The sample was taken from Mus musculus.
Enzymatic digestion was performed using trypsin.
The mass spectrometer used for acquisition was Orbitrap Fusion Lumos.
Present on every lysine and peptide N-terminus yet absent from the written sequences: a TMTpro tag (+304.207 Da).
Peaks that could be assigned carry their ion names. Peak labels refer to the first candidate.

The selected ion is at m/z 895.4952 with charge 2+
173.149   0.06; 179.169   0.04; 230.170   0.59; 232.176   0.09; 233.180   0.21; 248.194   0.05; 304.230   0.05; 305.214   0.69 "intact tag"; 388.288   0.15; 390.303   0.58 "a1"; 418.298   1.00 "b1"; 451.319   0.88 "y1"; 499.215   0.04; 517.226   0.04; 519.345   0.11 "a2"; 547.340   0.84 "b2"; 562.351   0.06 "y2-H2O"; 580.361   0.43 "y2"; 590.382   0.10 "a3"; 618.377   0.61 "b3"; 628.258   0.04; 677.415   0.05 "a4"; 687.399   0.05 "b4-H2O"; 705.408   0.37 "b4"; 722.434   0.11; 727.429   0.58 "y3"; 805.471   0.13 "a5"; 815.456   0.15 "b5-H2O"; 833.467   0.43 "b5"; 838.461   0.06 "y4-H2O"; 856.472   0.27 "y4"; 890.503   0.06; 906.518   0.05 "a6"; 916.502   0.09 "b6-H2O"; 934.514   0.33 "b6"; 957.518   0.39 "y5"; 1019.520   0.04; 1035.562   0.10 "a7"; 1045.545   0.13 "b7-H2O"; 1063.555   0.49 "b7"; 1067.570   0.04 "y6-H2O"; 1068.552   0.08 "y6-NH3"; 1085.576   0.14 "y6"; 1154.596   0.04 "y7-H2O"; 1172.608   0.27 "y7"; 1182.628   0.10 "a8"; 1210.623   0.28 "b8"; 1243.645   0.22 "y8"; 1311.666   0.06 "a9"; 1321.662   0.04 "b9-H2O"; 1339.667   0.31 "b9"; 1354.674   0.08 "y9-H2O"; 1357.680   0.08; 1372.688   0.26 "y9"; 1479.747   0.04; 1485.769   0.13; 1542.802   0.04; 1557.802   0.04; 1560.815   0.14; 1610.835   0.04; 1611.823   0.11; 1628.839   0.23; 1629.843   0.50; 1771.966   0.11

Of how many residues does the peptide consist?
Residues: 10.

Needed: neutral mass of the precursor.
The m/z less the proton mass (1.00728), all multiplied by 2, is 1788.976 Da.

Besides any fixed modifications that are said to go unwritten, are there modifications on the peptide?
No.

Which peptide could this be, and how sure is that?
IEASQTEFEK - almost certain

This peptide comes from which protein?
Protein transport protein Sec31A (Sec31a, Q3UPL0), residues 461 to 470.

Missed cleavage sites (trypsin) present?
It has none.

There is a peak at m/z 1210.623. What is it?
m/z 1210.623: b8, the first 8 residues (IEASQTEF), charge 1+.